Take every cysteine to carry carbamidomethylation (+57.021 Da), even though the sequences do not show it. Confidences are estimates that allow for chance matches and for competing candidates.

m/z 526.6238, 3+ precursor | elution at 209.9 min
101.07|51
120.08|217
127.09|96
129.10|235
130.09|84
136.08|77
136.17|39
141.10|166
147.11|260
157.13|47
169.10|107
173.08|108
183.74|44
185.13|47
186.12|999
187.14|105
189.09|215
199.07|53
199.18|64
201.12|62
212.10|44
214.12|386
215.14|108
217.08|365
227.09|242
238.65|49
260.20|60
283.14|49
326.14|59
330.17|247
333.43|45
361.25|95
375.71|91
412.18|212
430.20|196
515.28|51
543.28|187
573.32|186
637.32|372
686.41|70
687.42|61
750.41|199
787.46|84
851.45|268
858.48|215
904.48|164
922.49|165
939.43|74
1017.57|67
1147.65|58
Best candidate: NVSEIIATIM[Oxidation]ETLK (99%)
Chemical formula: C68H120N16O24S | Monoisotopic mass: 1576.8382 Da | Precursor error: +7.2 ppm | Intensity explained: 75% | Bonds covered: 10 of 13 | From protein: Probable gluconokinase (IDNK, Q5T6J7) | Protein positions: 172-185 | Neutral mass: 1576.850 Da | Order not fixed by the main ion series: N1-V2, S3-E4, M10-E11
Fragment assignments: 147.11 (y1), 260.20 (y2), 361.25 (y3), 637.32 (y5), 750.41 (y6), 375.71 (y6^2), 851.45 (y7), 922.49 (y8), 214.12 (b2), 430.20 (b4), 543.28 (b5), 129.10 (y1-18), 130.09 (y1-17), 573.32 (y5-64), 686.41 (y6-64), 787.46 (y7-64), 904.48 (y8-18), 1017.57 (y9-18), 283.14 (b3-18), 412.18 (b4-18), 186.12 (a2), 515.28 (a5), 157.13 (int(IA-28)), 185.13 (int(IA)), 187.14 (int(TI-28)), 189.09 (int(SE-28)), 199.07 (int(SE-18)), 215.14 (int(TI)), 217.08 (int(SE)), 330.17 (int(SEI))

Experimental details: This one is from Homo sapiens. The sample: method: Q Exactive, LC-MS/MS. Enzymatic digestion was performed using trypsin. MS/MS fragmentation: HCD.